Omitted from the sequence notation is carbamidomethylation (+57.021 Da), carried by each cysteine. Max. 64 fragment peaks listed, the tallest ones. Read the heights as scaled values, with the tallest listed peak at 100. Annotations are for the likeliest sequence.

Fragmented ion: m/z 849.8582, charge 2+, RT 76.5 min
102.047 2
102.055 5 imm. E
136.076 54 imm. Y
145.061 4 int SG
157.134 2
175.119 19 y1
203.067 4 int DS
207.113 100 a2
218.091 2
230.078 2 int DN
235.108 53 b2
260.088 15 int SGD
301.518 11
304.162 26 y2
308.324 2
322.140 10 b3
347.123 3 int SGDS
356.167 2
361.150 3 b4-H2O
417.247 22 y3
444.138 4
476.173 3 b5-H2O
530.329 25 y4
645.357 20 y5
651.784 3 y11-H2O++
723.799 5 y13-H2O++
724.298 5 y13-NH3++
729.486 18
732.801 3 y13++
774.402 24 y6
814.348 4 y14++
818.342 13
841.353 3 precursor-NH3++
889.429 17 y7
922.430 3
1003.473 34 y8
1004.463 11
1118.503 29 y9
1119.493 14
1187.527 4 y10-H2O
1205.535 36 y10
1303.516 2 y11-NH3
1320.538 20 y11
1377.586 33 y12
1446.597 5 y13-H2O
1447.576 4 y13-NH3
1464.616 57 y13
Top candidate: AYSGDSDNDEDLLER 0.99
Modified residues: none
Formula: C68H103N19O32
Monoisotopic mass: 1697.7017 Da
Explained intensity: 89%
Cleavages seen: 14 of 14
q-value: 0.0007
Protein match: RNA binding motif protein 10 (RBM10, A0A1D5PQ66)
Protein positions: 715-729
Species: Gallus gallus
Observed mass: 1697.702 Da
Peptide ends: one end was not made by the enzyme
Stretches of unproven order: none

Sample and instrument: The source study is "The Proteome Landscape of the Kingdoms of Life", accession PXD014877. Conditions of this sample: organism: Gallus gallus; fraction: high-pH fraction 7. Cleaved with trypsin. The fragmentation method was HCD, and the measurements were made on Q Exactive.